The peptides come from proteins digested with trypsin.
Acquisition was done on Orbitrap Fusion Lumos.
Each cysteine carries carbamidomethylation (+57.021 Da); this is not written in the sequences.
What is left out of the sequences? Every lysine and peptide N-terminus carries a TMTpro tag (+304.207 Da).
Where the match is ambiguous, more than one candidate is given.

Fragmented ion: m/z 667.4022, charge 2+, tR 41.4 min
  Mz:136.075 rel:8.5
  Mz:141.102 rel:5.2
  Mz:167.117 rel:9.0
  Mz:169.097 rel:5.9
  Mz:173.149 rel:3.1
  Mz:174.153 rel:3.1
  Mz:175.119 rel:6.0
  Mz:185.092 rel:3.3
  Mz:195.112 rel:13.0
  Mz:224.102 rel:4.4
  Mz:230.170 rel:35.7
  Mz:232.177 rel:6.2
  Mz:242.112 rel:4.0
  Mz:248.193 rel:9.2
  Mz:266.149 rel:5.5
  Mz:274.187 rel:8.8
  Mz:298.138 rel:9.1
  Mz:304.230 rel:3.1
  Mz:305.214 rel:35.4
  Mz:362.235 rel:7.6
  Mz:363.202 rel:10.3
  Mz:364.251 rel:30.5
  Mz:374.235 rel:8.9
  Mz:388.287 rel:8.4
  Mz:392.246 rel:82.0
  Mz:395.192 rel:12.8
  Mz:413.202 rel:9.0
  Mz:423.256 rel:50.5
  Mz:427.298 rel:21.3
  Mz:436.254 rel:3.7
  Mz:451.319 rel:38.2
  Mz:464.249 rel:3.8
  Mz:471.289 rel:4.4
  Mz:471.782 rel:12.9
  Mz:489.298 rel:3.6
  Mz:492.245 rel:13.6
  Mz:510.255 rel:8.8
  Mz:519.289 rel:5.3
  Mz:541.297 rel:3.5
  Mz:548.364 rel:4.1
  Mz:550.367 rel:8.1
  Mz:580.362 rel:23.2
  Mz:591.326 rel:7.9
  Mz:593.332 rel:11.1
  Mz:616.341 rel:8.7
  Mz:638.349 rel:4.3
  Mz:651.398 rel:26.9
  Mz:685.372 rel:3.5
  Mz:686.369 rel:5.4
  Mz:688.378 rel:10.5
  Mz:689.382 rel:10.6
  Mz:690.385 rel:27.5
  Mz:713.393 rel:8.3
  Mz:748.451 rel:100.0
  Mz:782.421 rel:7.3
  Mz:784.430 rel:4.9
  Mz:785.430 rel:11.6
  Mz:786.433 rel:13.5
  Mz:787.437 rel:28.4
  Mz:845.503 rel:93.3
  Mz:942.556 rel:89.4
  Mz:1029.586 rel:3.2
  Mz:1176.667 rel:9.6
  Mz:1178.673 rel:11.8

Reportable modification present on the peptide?
No, none.

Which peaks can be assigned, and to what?
* 451.319 = y1
* 580.362 = y2
* 651.398 = y3
* 748.451 = y4
* 845.503 = y5
* 423.256 = y5²⁺
* 942.556 = y6
* 471.782 = y6²⁺
* 392.246 = b1
* 489.298 = b2
* 471.289 = b2-H2O
* 364.251 = a1
* 141.102 = internal-PA-CO
* 167.117 = internal-PP-CO
* 169.097 = internal-PA
* 195.112 = internal-PP
* 266.149 = internal-PPA
* 298.138 = internal-PAE
* 363.202 = internal-PPPA
* 395.192 = internal-PPAE
* 492.245 = internal-PPPAE
* 305.214 = tag ion

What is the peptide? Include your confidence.
SPPPAEK
Estimated confidence: very high

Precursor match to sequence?
That is an error of 0.0 ppm, since the calculated m/z is 667.4022.

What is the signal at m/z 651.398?
You are looking at y3 at m/z 651.398, which corresponds to the last 3 residues (AEK), charge 1+.

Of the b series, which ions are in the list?
b1 and b2.